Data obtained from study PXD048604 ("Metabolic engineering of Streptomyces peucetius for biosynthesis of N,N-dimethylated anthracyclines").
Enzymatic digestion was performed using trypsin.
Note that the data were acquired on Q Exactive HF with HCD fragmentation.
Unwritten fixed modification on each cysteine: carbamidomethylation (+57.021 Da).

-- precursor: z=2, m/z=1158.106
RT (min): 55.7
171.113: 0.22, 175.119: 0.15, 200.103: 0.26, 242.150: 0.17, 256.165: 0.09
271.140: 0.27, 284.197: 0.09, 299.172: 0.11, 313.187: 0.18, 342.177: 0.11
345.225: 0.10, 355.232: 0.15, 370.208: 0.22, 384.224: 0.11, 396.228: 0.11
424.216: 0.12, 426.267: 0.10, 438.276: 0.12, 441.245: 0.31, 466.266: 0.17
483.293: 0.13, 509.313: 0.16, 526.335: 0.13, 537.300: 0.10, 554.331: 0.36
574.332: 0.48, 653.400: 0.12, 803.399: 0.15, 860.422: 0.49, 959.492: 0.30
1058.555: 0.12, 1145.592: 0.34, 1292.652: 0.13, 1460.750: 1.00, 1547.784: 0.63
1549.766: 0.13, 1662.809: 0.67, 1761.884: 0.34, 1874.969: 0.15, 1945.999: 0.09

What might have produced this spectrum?
AVAQALVDSPAFSVVGGGDSAAAVR - 0.99

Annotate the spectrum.
y1 (175.119), y3 (345.225), y6 (574.332), y9 (803.399), y10 (860.422), y11 (959.492), y12 (1058.555), y13 (1145.592), y14 (1292.652), y16 (1460.750), y17 (1547.784), y18 (1662.809), y19 (1761.884), y20 (1874.969), y21 (1945.999), b2 (171.113), b3 (242.150), b4 (370.208), b5 (441.245), b6 (554.331), b7 (653.400), b5-NH3 (424.216), b6-NH3 (537.300), a6 (526.335), AQ internal (200.103), VVG internal (256.165), AQA internal (271.140), ALV internal (284.197), VAQ internal (299.172), QAL internal (313.187), AQAL internal (384.224)

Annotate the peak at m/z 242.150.
Assignment for m/z 242.150: b3, i.e. the first 3 residues (AVA), charge 1+.

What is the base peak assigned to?
The m/z 1460.750 peak is y16, meaning the last 16 residues (PAFSVVGGGDSAAAVR), charge 1+.

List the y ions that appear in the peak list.
y1, y3, y6, y9, y10, y11, y12, y13, y14, y16, y17, y18, y19, y20 and y21.